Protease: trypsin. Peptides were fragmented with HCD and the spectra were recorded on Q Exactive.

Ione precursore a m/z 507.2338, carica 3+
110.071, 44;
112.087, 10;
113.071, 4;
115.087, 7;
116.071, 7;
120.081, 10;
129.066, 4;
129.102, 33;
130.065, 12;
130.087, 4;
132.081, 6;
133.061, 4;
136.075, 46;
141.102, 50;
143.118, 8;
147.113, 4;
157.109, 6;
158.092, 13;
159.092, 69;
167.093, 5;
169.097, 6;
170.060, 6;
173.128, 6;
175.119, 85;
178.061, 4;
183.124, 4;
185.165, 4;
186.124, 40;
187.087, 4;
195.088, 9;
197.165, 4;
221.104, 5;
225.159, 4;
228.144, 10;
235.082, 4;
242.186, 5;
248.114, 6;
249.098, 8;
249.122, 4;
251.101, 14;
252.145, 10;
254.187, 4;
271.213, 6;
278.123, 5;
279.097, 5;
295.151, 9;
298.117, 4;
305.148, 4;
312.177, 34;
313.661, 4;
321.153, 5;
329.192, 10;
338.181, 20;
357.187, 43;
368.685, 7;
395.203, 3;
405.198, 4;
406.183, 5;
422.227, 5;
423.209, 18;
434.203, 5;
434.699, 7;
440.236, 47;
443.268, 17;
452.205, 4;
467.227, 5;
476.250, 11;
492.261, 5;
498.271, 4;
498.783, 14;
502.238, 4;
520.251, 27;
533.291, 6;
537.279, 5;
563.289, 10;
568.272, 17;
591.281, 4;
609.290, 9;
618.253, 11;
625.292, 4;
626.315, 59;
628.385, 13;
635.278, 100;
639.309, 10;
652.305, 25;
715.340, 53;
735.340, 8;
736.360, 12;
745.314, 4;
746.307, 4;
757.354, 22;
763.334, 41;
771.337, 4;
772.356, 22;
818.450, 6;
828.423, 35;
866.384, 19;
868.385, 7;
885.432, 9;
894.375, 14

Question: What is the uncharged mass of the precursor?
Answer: The neutral mass is 1518.680 Da, from (m/z − 1.00728) × 3.

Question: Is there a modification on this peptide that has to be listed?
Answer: None.

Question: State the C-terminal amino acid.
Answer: Arginine, R.

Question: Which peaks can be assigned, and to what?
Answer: 635.278 [b5], 175.119 [y1], 159.092 [Imm-W], 626.315 [y4], 440.236 [y3], 136.075 [Imm-Y], 110.071 [Imm-H], 357.187 [b3], 763.334 [b6], 312.177 [y2], 520.251 [b4], 757.354 [y5], 866.384 [a7], 423.209 [y3-NH3], 251.101 [int YD-CO], 894.375 [b7], 158.092 [y1-NH3], 618.253 [b5-NH3], 329.192 [a3], 228.144 [b2], 112.087 [Imm-R-NH3], 295.151 [y2-NH3], 609.290 [y4-NH3], 735.340 [a6], 868.385 [y6-NH3], 434.699 [y6-NH3^2+], 157.109 [y1-H2O], 422.227 [y3-H2O], 279.097 [int YD], 313.661 [y4^2+], 746.307 [b6-NH3], 452.205 [int WQH], 502.238 [b4-H2O], 305.148 [y4-NH3^2+]

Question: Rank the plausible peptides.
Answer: RAEYDQMWQHR
Estimated confidence: 0.99

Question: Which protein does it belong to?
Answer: Curved DNA-binding protein (cbpA, Q7AFV7), residues 62 to 72.